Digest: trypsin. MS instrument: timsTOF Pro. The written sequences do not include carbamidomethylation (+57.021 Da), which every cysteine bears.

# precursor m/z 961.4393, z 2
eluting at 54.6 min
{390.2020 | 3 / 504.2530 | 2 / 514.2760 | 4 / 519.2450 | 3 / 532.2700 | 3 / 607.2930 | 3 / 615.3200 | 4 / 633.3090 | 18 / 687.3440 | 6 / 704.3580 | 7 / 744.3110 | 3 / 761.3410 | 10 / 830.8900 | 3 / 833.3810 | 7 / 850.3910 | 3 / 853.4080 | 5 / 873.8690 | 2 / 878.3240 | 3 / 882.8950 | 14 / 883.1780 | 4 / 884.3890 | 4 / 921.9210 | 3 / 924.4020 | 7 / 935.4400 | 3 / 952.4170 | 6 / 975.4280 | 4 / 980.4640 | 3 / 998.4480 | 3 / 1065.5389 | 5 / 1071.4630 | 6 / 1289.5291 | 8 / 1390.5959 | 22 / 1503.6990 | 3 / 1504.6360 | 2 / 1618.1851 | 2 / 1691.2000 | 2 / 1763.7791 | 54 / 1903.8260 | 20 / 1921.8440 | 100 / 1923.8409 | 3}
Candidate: GTPYLTAM(ox)FYQNDEQK
Estimated confidence: confident, 99%
Calculated mass: 1920.8564 Da
Error: +4.0 ppm
Neutral mass: 1920.864 Da
Order not fixed by the main ion series: G1-T2, P3-Y4, Q11-N12, D13-K16
Peak assignments:
y(4)	519.2450
y(6)	761.3410
y(7)	924.4020
y(8)	1071.4630
y(10)	1289.5291
y(11)	1390.5959
y(12)	1503.6990
y(14)	1763.7791
b(5)	532.2700
b(7)	704.3580
b(9)	998.4480
y(6)-NH3	744.3110
b(5)-H2O	514.2760
b(6)-H2O	615.3200
b(8)-H2O	833.3810
b(9)-H2O	980.4640
prec-H2O++	952.4170
prec	1921.8440